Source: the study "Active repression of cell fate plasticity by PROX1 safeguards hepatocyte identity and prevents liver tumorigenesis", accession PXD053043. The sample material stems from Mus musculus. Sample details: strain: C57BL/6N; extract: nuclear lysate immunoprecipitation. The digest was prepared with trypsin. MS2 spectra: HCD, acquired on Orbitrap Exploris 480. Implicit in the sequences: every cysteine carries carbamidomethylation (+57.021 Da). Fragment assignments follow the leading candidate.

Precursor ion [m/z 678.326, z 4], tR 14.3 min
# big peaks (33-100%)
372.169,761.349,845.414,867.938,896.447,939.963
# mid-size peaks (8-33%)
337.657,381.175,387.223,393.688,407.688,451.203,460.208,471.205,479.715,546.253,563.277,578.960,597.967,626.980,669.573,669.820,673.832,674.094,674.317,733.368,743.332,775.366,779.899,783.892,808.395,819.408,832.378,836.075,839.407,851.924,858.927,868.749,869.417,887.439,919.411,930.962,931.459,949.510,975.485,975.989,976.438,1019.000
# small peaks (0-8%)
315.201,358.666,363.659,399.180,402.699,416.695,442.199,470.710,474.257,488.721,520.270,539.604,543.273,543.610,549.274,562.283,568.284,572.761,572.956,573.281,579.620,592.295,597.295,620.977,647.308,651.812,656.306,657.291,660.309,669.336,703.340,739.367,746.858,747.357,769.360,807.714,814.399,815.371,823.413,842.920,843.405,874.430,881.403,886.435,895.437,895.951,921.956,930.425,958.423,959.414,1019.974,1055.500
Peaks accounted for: 387.223 [y4], 474.257 [y5 +S], 739.367 [y7 +HQ], 949.510 [y9 +PL], 733.368 [y14²⁺], 783.892 [y15²⁺ +T], 819.408 [y16²⁺ +A], 867.938 [y17²⁺ +P], 578.960 [y17³⁺], 896.447 [y18²⁺ +G], 597.967 [y18³⁺], 939.963 [y19²⁺ +S], 626.980 [y19³⁺], 975.485 [y20²⁺ +A], 1019.000 [y21²⁺ +S], 546.253 [b5], 674.317 [b6 +Q], 337.657 [b6²⁺], 761.349 [b7 +S], 381.175 [b7²⁺], 832.378 [b8 +A], 416.695 [b8²⁺], 919.411 [b9 +S], 460.208 [b9²⁺], 976.438 [b10 +G], 488.721 [b10²⁺], 572.761 [b12²⁺ +PA], 881.403 [b18²⁺], 775.366 [b23³⁺], 807.714 [b24³⁺ +P], 845.414 [b25³⁺ +L], 874.430 [b26³⁺ +S], 858.927 [y17-H2O²⁺], 887.439 [y18-H2O²⁺], 930.962 [y19-H2O²⁺], 931.459 [y19-NH3²⁺], 656.306 [b6-H2O], 657.291 [b6-NH3], 743.332 [b7-H2O], 372.169 [b7-H2O²⁺], 407.688 [b8-H2O²⁺], 451.203 [b9-H2O²⁺], 958.423 [b10-H2O], 959.414 [b10-NH3], 479.715 [b10-H2O²⁺], 673.832 [precursor-H2O⁴⁺], 975.989 [y20²⁺+i]
What it could be:
#1 KNSSEQSASGPATGGHHQPLHQSPLSA - almost certain, 99%
Calculated monoisotopic mass: 2709.2855 Da
Organism: Mus musculus
Specificity: one end was not made by the enzyme
Residues the ladder does not order: K1-E5, G14-Q18, P19-L20, H21-Q22